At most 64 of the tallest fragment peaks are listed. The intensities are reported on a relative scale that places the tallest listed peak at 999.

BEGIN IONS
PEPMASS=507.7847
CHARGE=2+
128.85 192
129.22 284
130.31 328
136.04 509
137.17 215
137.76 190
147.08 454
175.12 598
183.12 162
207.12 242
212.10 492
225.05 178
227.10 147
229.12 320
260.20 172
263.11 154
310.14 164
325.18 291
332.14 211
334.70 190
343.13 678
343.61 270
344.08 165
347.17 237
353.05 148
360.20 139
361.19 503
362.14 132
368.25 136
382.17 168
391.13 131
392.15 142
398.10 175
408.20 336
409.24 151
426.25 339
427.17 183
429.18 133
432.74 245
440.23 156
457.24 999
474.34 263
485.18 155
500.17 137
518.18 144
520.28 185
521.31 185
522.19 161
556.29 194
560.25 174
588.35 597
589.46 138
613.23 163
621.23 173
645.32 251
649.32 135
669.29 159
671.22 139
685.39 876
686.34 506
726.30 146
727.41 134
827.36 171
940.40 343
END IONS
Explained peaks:
ion	m/z
y1	147.08
y2	260.20
y3	361.19
y4	474.34
y5	588.35
y6	685.39
y6 2+	343.13
b2	183.12
y3 isotope	362.14
y5 isotope	589.46
y6 isotope	686.34
What it could be: {"(pyro)-QAFPNITIK": "secure"}
Mods: cyclisation to pyroglutamate on the N-terminus
Molecular formula: C48H75N11O13
Explained intensity: 27%
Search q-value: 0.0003
Protein: Flavin reductase-like, FMN-binding (Tery_0302, Q119P3)
Location: 376-384
Organism: Trichodesmium erythraeum
Order not fixed by the main ion series: Q1-A2

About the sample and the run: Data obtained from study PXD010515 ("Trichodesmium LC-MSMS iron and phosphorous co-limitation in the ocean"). The biological material was derived from Trichodesmium erythraeum IMS101. Conditions of this sample: strain: IMS101. Digest: trypsin. Run on Orbitrap Fusion. The fragment scans are low resolution (about ±0.5 m/z).